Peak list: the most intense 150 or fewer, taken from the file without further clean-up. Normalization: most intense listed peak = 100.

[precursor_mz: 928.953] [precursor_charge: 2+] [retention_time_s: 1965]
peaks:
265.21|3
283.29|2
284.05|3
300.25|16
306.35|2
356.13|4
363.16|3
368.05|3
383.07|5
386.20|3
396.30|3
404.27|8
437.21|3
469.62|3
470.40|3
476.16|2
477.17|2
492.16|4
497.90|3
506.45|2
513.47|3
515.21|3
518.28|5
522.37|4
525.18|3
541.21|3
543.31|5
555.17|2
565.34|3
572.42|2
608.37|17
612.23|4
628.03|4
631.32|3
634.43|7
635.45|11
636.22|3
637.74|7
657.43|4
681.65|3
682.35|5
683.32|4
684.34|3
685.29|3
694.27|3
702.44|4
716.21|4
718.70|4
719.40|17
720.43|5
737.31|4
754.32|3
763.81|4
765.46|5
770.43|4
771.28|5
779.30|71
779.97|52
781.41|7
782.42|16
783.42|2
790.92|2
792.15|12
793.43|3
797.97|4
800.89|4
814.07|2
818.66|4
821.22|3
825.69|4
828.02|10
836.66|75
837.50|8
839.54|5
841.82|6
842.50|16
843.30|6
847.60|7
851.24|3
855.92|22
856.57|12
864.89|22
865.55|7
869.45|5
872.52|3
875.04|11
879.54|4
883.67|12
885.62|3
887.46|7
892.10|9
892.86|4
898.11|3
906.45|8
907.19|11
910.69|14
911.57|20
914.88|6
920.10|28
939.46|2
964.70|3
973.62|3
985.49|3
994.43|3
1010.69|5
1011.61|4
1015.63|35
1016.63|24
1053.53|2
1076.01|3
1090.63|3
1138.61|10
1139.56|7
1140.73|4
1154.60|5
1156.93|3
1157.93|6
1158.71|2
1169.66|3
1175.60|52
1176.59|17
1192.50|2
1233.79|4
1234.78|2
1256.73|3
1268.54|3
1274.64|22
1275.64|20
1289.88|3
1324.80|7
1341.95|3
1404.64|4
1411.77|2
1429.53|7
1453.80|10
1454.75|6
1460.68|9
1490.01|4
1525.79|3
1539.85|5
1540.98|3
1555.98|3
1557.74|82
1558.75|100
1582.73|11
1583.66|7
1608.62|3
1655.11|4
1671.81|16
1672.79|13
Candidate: K[Carbamidomethyl]NPGEVC[Carbamidomethyl]PAKWEEGAK [favoured]; alternatively [Carbamidomethyl]-KNPGEVC[Carbamidomethyl]PAKWEEGAK [outside chance]
Source protein: Alkyl hydroperoxide reductase C (ahpC, P0A0B5)
Location: 162-177
Neutral mass: 1855.891 Da
Peak labels, assuming the first:
b_2-17: 283.29
b_2: 300.25
y_4: 404.27
b_4-17: 437.21
b_5-18: 565.34
b_6: 682.35
y_6: 719.40
y_6 isotope: 720.43
y_14(2+): 779.30
b_13(2+): 792.15
y_15(2+): 836.66
b_7: 842.50
b_7 isotope: 843.30
b_15(2+): 855.92
precursor-18(2+): 920.10
b_8: 939.46
y_9: 1015.63
y_9 isotope: 1016.63
b_10: 1138.61
b_10 isotope: 1139.56
y_10: 1175.60
y_10 isotope: 1176.59
y_11-18: 1256.73
y_11: 1274.64
y_11 isotope: 1275.64
b_11: 1324.80
b_12: 1453.80
b_12 isotope: 1454.75
y_13: 1460.68
y_14-18: 1539.85
y_14-18 isotope: 1540.98
y_14: 1557.74
b_13: 1582.73
b_13 isotope: 1583.66
y_15: 1671.81
y_15 isotope: 1672.79

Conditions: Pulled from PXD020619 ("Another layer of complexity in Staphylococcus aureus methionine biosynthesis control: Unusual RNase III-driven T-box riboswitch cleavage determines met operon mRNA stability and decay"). Sample from Staphylococcus aureus subsp. aureus str. Newman. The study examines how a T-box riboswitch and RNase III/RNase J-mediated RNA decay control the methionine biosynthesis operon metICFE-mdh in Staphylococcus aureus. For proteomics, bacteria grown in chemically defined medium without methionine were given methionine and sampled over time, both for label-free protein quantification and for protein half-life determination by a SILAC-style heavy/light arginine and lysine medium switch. Sample details: strain: Newman; material: cells; medium: chemically defined medium without methionine; treatment: methionine addition after methionine deprivation; dose: 10 mM methionine; time: 240 min after methionine addition; method: Orbitrap Elite, label-free. Enzyme used for proteolysis: trypsin. Fragmentation: CID. The fragment scans are low resolution (about ±0.5 m/z).